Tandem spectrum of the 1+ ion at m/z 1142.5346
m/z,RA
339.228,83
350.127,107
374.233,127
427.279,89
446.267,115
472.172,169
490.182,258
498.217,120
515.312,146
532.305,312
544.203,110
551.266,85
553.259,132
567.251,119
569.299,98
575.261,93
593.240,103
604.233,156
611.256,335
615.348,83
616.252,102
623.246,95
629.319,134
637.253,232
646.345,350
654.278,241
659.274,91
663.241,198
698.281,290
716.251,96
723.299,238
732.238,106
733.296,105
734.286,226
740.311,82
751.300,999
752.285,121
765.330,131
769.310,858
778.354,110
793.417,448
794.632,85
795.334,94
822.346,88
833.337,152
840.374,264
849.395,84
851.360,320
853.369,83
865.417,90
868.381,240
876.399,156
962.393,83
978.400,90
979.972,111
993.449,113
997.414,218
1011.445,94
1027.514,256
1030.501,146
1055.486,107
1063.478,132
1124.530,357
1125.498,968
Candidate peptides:
1. DSFFNSAVQK (near certain)
Modified residues: none
Theoretical neutral mass: 1141.5404 Da
Mass error: -11.4 ppm
Share of listed intensity explained: 53%
Cleavages seen: 7 of 9
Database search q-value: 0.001
Protein's organism: Homo sapiens
Fragment ions:
ion	m/z
y3+ +VQK	374.233
y5+ +SA	532.305
y6+ +N	646.345
y7+ +F	793.417
y9+ +SF	1027.514
b3+ +DSF	350.127
b5+ +FN	611.256
b6+ +S	698.281
b7+ +A	769.310
b8+ +V	868.381
y6-NH3+	629.319
b5-H2O+	593.240
b7-H2O+	751.300
b7-NH3+	752.285
b8-NH3+	851.360
a8+	840.374
precursor-H2O+	1124.530
precursor-NH3+	1125.498

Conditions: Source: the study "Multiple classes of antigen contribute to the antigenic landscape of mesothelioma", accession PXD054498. Sample organism: Homo sapiens. Sample details: material: pleural effusion cells; clinical group: epithelioid malignant pleural mesothelioma; extract: HLA class I peptides (W6/32 immunoprecipitation). Sample preparation did not include digestion with a protease. The data come from Bruker Daltonics timsTOF series.